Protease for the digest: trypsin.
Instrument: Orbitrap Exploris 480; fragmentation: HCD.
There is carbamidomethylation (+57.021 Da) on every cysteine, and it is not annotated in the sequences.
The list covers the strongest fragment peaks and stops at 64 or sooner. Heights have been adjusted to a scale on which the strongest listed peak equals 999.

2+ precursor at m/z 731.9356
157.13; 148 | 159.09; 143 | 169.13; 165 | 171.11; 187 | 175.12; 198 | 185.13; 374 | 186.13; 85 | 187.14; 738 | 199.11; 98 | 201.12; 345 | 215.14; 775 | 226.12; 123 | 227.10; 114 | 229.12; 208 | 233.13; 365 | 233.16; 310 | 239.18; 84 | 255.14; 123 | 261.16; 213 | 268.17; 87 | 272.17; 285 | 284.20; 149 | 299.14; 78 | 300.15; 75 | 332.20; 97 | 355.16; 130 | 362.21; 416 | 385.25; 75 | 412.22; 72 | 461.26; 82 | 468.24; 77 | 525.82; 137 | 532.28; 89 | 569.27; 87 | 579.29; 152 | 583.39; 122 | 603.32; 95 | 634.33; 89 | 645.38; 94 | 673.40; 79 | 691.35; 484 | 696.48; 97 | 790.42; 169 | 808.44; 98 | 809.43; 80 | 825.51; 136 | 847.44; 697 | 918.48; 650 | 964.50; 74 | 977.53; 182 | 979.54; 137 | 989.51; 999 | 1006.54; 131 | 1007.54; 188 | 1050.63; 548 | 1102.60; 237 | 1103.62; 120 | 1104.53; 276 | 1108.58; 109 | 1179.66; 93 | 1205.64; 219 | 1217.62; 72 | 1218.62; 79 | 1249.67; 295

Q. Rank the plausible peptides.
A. LAVEPQEIVVIPR (prob. 0.99)

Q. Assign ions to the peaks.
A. 157.13: a2; 175.12: y1; 185.13: b2; 255.14: y2-17; 272.17: y2; 284.20: b3; 385.25: y3; 525.82: y9(2+); 583.39: y5; 696.48: y6; 825.51: y7; 979.54: b9; 1050.63: y9; 1179.66: y10
Looks chimeric with: TIFIAAGVGSFQPR, charge 2, m/z 732.40; its peaks: 215.14: b2; 362.21: b3; 634.33: y5; 691.35: y6; 790.42: y7; 847.44: y8; 918.48: y9; 989.51: y10; 1102.60: y11; 1249.67: y12